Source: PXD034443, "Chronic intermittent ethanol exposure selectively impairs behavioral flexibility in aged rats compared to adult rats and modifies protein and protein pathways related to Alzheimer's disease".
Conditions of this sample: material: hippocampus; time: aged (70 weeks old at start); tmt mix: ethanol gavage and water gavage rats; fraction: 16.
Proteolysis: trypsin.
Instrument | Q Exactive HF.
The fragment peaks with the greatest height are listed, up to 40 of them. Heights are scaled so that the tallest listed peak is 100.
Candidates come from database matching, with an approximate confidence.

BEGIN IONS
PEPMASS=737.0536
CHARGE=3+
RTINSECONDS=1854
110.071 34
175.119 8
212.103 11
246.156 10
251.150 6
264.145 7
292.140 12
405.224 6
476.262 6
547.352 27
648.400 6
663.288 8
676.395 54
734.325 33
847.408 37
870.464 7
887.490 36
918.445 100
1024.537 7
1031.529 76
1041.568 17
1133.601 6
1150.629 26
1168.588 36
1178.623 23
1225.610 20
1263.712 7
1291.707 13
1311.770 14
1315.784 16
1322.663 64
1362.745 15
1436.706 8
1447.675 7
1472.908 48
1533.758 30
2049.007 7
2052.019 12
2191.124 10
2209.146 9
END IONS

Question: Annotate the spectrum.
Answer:
* 175.12 = y1 +R
* 246.16 = y2 +A
* 663.29 = y5 +QC[Carbamidomethyl]E
* 734.33 = y6 +A
* 847.41 = y7 +I
* 918.45 = y8 +A
* 1031.53 = y9 +L
* 1168.59 = y10 +H
* 1225.61 = y11 +G
* 1322.66 = y12 +P
* 1436.71 = y13 +N
* 1533.76 = y14 +P
* 547.35 = b2 +NK[TMTpro]
* 676.40 = b3 +E
* 887.49 = b5 +PN
* 1041.57 = b7 +PG
* 1178.62 = b8 +H
* 1291.71 = b9 +L
* 1362.75 = b10 +A
* 870.46 = b5-NH3
* 1024.54 = b7-NH3
* 648.40 = a3
* 1150.63 = a8
* 1263.71 = a9
* 2209.15 = precursor
* 212.10 = PN internal
* 251.15 = HL internal
* 292.14 = PGH internal
* 405.22 = PGHL internal
* 476.26 = PGHLA internal
* 110.07 = Imm-H

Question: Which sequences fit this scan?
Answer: NK[TMTpro]EPNPGHLAIAQC[Carbamidomethyl]EAR
Chance of being right: 99%

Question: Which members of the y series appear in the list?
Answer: y1, y2, y5, y6, y7, y8, y9, y10, y11, y12, y13 and y14.

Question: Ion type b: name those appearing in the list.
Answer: b2, b3, b5, b7, b8, b9 and b10.

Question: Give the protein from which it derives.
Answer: NAD-dependent protein deacylase sirtuin-5, mitochondrial (Sirt5, Q68FX9), residues 111 to 127.

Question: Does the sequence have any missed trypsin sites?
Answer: Number missed: 1, directly after K2.